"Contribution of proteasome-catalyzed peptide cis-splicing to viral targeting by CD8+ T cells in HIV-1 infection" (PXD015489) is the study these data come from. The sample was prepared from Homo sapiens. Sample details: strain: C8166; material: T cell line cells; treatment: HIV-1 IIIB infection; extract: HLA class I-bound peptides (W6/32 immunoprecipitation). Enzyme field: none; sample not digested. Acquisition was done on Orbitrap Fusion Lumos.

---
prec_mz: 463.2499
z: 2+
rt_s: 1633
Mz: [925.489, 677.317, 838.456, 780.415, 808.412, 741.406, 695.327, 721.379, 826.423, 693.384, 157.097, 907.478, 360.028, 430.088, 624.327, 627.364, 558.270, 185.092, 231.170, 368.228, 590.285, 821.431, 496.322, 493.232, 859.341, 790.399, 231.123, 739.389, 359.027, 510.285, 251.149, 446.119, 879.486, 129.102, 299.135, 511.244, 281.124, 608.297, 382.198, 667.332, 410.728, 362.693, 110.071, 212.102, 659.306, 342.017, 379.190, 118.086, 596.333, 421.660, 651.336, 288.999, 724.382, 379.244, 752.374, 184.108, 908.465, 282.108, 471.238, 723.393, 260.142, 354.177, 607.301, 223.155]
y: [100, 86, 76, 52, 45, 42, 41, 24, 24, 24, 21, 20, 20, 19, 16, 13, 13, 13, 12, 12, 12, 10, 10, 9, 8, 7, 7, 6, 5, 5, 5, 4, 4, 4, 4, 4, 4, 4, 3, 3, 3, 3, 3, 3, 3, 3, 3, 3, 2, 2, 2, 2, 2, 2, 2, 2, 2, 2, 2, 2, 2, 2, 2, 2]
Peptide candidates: {"SPNMKHIV": 0.99}
PTMs: none
Precursor mass error: +0.1 ppm
Explained intensity: 75%
Bond coverage: 7 of 7
Annotation: 925.489 -> prec; 677.317 -> b6-H2O; 838.456 -> y7; 780.415 -> a7; 808.412 -> b7; 741.406 -> y6; 695.327 -> b6; 721.379 -> int. PNMKHI; 157.097 -> a2; 627.364 -> y5; 558.270 -> b5; 185.092 -> b2; 231.170 -> y2; 368.228 -> y3; 821.431 -> y7-NH3; 496.322 -> y4; 790.399 -> b7-H2O; 510.285 -> int. MKHI; 251.149 -> int. HI; 299.135 -> b3; 511.244 -> int. NMKH; 281.124 -> b3-H2O; 608.297 -> int. PNMKH; 667.332 -> a6; 362.693 -> y6-NH3++; 110.071 -> imm. H; 212.102 -> int. PN; 118.086 -> y1; 724.382 -> y6-NH3; 379.244 -> int. KHI; 184.108 -> int. PN-CO; 282.108 -> b3-NH3; 471.238 -> int. PNMK; 260.142 -> int. MK; 223.155 -> int. HI-CO